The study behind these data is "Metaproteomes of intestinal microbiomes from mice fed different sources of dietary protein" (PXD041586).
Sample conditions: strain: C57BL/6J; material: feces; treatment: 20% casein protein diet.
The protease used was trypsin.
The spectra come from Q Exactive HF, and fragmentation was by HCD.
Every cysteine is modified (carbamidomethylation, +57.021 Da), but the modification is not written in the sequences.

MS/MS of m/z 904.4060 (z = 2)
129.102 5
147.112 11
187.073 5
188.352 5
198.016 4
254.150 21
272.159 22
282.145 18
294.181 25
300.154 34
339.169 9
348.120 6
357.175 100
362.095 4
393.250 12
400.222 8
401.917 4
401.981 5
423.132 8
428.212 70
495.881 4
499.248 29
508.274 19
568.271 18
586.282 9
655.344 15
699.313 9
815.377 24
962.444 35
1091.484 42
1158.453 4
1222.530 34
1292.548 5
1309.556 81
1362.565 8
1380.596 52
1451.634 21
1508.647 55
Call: [Acetyl]-GSIGAASMEFCFDVFK
Reliability: 0.99
Other candidates: -
Formula: C81H118N18O25S2 | Calculated monoisotopic mass: 1806.7957 Da | Share of listed intensity explained: 93% | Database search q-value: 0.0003 | Order not fixed by the main ion series: G1-S2
Labelled peaks: 129.102 -> y(1)-H2O; 147.112 -> y(1); 187.073 -> b(2); 272.159 -> a(3); 282.145 -> b(3)-H2O; 294.181 -> y(2); 300.154 -> b(3); 339.169 -> b(4)-H2O; 348.120 -> internal SME; 357.175 -> b(4); 393.250 -> y(3); 423.132 -> internal CFD; 428.212 -> b(5); 499.248 -> b(6); 508.274 -> y(4); 568.271 -> b(7)-H2O; 586.282 -> b(7); 655.344 -> y(5); 699.313 -> b(8)-H2O; 815.377 -> y(6); 962.444 -> y(7); 1091.484 -> y(8); 1222.530 -> y(9); 1292.548 -> y(10)-NH3; 1309.556 -> y(10); 1362.565 -> y(11)-H2O; 1380.596 -> y(11); 1451.634 -> y(12); 1508.647 -> y(13)